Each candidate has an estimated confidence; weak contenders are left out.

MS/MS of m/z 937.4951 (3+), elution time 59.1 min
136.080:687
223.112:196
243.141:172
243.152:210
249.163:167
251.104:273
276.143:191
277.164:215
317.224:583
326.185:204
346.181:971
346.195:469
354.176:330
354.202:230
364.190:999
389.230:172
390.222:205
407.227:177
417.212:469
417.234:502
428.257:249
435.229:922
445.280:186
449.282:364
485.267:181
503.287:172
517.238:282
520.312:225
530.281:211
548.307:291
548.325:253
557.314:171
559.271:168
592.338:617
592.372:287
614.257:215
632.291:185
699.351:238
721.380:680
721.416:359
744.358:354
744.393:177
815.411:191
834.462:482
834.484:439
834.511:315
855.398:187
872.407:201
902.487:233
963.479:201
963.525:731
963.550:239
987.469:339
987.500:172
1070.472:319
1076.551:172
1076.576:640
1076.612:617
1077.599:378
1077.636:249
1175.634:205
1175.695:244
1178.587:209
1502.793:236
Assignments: {"317.224": "y3+", "346.181": "b3-H2O+", "354.176": "int(PAGQ)", "364.190": "b3+", "428.257": "y4-NH3+", "435.229": "int(SYIA)", "445.280": "y4+", "485.267": "int(LELE)", "517.238": "int(PAGQY)", "520.312": "a5+", "530.281": "b5-H2O+", "548.307": "b5+", "592.338": "y5+", "721.380": "y6+", "834.462": "y7+", "963.525": "y8+", "1076.612": "y9+", "1077.599": "y9+ isotope", "1175.695": "y10+", "1178.587": "b11+", "1502.793": "y13-NH3+"}
Ranked matches:
#1 ISYIAPAGQYNLQDTVLELEFQGIK 90%
Modifications: none
Molecular formula: C129H200N30O40
Monoisotopic mass: 2809.4538 Da
Intensity explained: 45%
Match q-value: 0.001
Neutral mass: 2809.463 Da

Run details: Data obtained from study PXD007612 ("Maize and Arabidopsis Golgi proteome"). Species listed for the study: Arabidopsis thaliana and Zea mays. Enzyme: trypsin. Data were collected on TripleTOF 5600.